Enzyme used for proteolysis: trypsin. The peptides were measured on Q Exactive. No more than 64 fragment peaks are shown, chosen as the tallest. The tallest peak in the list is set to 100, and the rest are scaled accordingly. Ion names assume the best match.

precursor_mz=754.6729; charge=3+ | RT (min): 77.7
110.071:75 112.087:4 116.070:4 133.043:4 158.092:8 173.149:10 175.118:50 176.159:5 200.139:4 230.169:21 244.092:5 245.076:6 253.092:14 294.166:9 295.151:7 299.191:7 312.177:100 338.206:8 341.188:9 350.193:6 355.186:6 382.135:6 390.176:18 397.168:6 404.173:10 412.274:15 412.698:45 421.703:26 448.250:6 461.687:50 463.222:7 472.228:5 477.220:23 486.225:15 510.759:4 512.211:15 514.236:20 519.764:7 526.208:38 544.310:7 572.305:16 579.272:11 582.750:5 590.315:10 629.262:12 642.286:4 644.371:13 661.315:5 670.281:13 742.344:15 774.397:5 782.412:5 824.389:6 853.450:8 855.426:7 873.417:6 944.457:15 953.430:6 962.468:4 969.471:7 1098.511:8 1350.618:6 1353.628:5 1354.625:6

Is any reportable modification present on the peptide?
Yes, it carries a TMT 6/10/11-plex tag on the N-terminus, phosphorylation on S1 and carbamidomethylation on C3.

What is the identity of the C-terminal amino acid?
Arginine [R].

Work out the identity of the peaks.
175.12  y1 +R
312.18  y2 +H
514.24  y4 +SD
629.26  y5 +D
742.34  y6 +L
855.43  y7 +L
969.47  y8 +N
1098.51  y9 +E
397.17  b1 +(tmt)-S(ph)
670.28  b3 +LC(cam)
404.17  b4 2+ +H
461.69  b5 2+ +D
526.21  b6 2+ +E
582.75  b7 2+ +I
158.09  y1-NH3
294.17  y2-H2O
295.15  y2-NH3
412.27  b2-H3PO4
572.31  b3-H3PO4
355.19  b4-H3PO4 2+
824.39  b5-H3PO4
412.70  b5-H3PO4 2+
953.43  b6-H3PO4
477.22  b6-H3PO4 2+
642.29  a3
244.09  internal EN
245.08  internal DE
253.09  internal HD
382.14  internal HDE
110.07  Imm-H
112.09  Imm-R-NH3
133.04  Imm-C(cam)
230.17  intact tag

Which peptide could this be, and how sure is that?
(tmt)-S(ph)LC(cam)HDEIENLLDSDHR
How sure: 0.99

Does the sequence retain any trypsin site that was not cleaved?
None were missed.

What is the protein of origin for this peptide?
M-phase inducer phosphatase 2 (CDC25B, P30305), residues 375 to 390.

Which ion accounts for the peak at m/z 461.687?
Peak m/z 461.687 -> b5 2+: the first 5 residues (SLCHD), charge 2+.

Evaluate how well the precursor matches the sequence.
theoretical_mz=754.6735; error=-0.8 ppm.